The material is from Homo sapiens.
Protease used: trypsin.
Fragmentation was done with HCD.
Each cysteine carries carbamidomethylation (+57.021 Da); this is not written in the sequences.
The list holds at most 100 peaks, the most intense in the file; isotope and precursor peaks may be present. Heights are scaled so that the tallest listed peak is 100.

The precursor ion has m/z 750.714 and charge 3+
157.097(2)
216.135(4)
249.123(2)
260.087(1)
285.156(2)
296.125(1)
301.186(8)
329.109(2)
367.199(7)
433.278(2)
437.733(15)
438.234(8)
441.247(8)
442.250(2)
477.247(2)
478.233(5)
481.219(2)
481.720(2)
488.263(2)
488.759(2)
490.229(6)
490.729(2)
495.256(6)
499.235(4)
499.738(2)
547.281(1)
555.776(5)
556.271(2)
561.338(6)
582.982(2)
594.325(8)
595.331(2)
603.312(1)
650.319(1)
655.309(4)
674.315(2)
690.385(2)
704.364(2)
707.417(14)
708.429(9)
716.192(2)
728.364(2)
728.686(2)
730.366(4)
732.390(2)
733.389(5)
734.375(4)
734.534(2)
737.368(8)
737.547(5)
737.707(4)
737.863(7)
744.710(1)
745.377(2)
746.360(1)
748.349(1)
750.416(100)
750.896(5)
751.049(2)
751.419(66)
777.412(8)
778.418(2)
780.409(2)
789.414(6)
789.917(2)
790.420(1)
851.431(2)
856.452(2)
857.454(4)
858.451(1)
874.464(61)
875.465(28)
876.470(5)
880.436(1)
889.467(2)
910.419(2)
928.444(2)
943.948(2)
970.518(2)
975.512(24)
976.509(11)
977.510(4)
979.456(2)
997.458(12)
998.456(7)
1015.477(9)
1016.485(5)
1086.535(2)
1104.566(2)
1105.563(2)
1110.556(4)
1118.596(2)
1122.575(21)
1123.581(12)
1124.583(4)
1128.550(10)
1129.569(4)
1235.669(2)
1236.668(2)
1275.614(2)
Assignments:
* 874.464 = y(9)
* 875.465 = y(9) isotope
* 975.512 = y(10)
* 1122.575 = y(11)
* 437.733 = y(9)^2+
* 1123.581 = y(11) isotope
* 997.458 = b(10)-18
* 976.509 = y(10) isotope
* 1128.550 = b(11)
* 1015.477 = b(10)
* 438.234 = y(9)^2+ isotope
* 777.412 = y(8)
* 737.368 = b(14)^2+
* 998.456 = b(10)-18 isotope
* 789.414 = y(16)^2+
* 561.338 = y(6)
* 1016.485 = b(10) isotope
* 555.776 = b(11)-18^2+
* 876.470 = y(9) 2nd isotope
* 499.235 = b(10)-18^2+
* 857.454 = y(9)-17
* 1124.583 = y(11) 2nd isotope
* 216.135 = int SK
* 977.510 = y(10) 2nd isotope
* 655.309 = b(6)-18
* 1110.556 = b(11)-18
* 1104.566 = y(11)-18
* 728.364 = b(14)-18^2+
* 789.917 = y(16)^2+ isotope
* 433.278 = y(4)
* 499.738 = b(10)-18^2+ isotope
* 856.452 = y(9)-18
* 1236.668 = y(12) isotope
* 778.418 = y(8) isotope
* 928.444 = b(9)
* 249.123 = int FT
* 329.109 = b(3)-18
* 488.263 = y(10)^2+
* 1235.669 = y(12)
* 780.409 = y(16)-18^2+
* 690.385 = y(7)
* 1275.614 = b(12)
* 910.419 = b(9)-18
* 556.271 = b(11)-17^2+
* 979.456 = b(20)-18^2+
* 1105.563 = y(11)-18 isotope
* 790.420 = y(16)^2+ 2nd isotope
* 858.451 = y(9)-17 isotope
* 603.312 = int PGTSLF
* 260.087 = b(2)
* 744.710 = p-18^3+
Assignment: [+43.0058]-DTSKPTPGTSLFTPSEGAASKK
Posterior probability: 0.99
Molecular formula: C96H156N26O36; Theoretical neutral mass: 2249.1176 Da; Cleavages seen: 11 of 21; Precursor neutral mass: 2249.120 Da